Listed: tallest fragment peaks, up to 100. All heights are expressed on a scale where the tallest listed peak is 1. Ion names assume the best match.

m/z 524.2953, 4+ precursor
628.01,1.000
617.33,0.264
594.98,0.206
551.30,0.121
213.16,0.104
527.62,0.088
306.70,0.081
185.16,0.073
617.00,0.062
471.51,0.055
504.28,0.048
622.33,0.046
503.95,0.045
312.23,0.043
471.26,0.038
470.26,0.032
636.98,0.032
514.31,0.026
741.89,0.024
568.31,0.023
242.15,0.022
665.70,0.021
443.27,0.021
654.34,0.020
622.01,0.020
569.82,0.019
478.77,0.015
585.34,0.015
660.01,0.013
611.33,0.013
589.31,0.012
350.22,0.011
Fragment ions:
mz,ion
306.70,y5++
569.82,y10++
470.26,y12+++ +NR
503.95,y13+++ +T
527.62,y14+++ +A
551.30,y15+++ +A
594.98,y16+++ +M
628.01,y17+++ +V
471.26,y17++++
665.70,y18+++ +I
213.16,b2 +VI
312.23,b3 +V
443.27,b4 +M
514.31,b5 +A
585.34,b6 +A
478.77,b9++ +TNR
741.89,b14++
185.16,a2
471.51,y17++++ isotope
504.28,y13+++ isotope
Peptide: VIVMAATNRPNSIDPALRR
Posterior probability: 99%
Modifications: none | Theoretical neutral mass: 2093.1528 Da | Precursor mass error: -0.3 ppm | Bond coverage: 9 of 18 | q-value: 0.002 | Organism: Mus musculus | Measured neutral mass: 2093.152 Da | Termini: one end was not made by the enzyme | Stretches of unproven order: N8-R9, P10-D14, P15-R19

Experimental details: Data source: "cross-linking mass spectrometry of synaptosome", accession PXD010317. Organism of origin: Mus musculus. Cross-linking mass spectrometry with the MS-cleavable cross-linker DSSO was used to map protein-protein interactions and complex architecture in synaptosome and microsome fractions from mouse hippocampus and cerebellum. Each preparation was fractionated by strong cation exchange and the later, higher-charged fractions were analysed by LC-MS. Digestion: trypsin. The instrument was LTQ Orbitrap Elite, and the fragmentation method was CID.